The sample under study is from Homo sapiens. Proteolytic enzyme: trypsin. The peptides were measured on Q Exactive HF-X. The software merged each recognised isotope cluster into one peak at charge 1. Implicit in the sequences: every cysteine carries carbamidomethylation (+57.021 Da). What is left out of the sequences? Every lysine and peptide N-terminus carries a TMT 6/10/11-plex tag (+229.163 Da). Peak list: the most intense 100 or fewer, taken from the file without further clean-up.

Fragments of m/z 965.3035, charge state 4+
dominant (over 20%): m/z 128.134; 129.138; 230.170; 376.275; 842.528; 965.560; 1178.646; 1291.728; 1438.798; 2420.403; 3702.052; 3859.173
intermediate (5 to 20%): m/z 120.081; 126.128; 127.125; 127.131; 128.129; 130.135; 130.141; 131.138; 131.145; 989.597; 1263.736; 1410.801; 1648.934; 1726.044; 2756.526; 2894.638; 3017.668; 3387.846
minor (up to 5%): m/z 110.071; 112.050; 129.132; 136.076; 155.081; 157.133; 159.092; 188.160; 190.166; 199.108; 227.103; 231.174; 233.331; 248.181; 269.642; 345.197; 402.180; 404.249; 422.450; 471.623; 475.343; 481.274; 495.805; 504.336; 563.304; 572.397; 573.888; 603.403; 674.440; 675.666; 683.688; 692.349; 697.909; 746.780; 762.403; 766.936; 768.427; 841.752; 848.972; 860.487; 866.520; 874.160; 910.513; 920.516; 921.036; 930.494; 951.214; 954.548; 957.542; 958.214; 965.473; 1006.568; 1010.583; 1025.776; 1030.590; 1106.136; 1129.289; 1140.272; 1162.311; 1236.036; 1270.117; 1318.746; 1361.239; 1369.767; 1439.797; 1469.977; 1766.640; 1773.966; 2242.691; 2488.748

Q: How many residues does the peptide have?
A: Its length is 26 residues.

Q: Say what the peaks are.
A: y1 +K = 376.28, y2 +V = 475.34, y3 +Q = 603.40, y4 +A = 674.44, y6 +PA = 842.53, y7 +F = 989.60, y11 = 1726.04, y12²⁺ +D = 921.04, y18 = 2420.40, b1 +D = 345.20, b3 +FA = 563.30, b4 +E = 692.35, b6 +KE = 1178.65, b7 +L = 1291.73, b8 +F = 1438.80, b9²⁺ +P = 768.43, b10 +I = 1648.93, b11²⁺ +A = 860.49, b18 = 2756.53, b12-NH3 = 1773.97, b18-H2O²⁺ = 1369.77, a7 = 1263.74, a8 = 1410.80, int(PIAAQ) = 481.27, H immonium = 110.07, F immonium = 120.08, whole tag = 230.17, reporter ion = 126.13, reporter ion = 127.13, reporter ion = 127.13, reporter ion = 128.13, reporter ion = 128.13, reporter ion = 129.13, reporter ion = 129.14, reporter ion = 130.14, reporter ion = 130.14, reporter ion = 131.14, reporter ion = 131.15, whole tag iso1 = 231.17, b8 iso1 = 1439.80

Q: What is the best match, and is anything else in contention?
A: DFAEKELFPIAAQVDKEHLFPAAQVK
Posterior probability: 0.99
Not ruled out: none